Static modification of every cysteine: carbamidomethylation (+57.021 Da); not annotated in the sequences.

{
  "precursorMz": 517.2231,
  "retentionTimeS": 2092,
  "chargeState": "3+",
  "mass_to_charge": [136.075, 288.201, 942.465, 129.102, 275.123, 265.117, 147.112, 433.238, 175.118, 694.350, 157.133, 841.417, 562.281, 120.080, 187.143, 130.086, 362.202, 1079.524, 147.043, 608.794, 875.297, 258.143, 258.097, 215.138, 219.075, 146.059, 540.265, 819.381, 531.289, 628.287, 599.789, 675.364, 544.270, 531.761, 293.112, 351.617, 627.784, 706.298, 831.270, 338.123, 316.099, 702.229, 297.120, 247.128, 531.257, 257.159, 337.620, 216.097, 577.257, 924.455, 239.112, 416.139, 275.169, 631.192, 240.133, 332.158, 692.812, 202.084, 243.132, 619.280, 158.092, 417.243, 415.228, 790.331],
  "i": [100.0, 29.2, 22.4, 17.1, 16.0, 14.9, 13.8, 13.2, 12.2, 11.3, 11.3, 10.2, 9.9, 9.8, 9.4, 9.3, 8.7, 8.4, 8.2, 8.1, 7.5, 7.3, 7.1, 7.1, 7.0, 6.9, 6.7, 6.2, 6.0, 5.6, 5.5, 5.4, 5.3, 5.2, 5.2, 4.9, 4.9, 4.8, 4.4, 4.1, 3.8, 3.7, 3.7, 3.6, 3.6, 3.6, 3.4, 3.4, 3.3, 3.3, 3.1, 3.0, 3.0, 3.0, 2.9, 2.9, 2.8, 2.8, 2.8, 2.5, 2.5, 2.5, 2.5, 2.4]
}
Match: YEETQAELEASQK + an aluminium ion in place of three protons (+23.958 Da) (site open)
Estimated confidence: 90%
Species: Mus musculus; Measured neutral mass: 1548.647 Da
Matched peaks: 136.075 is immonium Y | 129.102 is y1-H2O | 265.117 is a2 | 147.112 is y1 | 433.238 is y4 | 562.281 is y5 | 130.086 is y1-NH3 | 362.202 is y3 | 875.297 is b7 | 258.143 is y2-NH3 | 675.364 is y6 | 544.270 is y5-H2O | 293.112 is b2 | 257.159 is y2-H2O | 275.169 is y2 | 415.228 is y4-H2O

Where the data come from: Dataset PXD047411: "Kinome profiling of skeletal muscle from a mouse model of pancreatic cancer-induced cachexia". Organism: Mus musculus. The proteins had been digested by trypsin. Acquisition details: instrument Q Exactive HF, fragmentation HCD.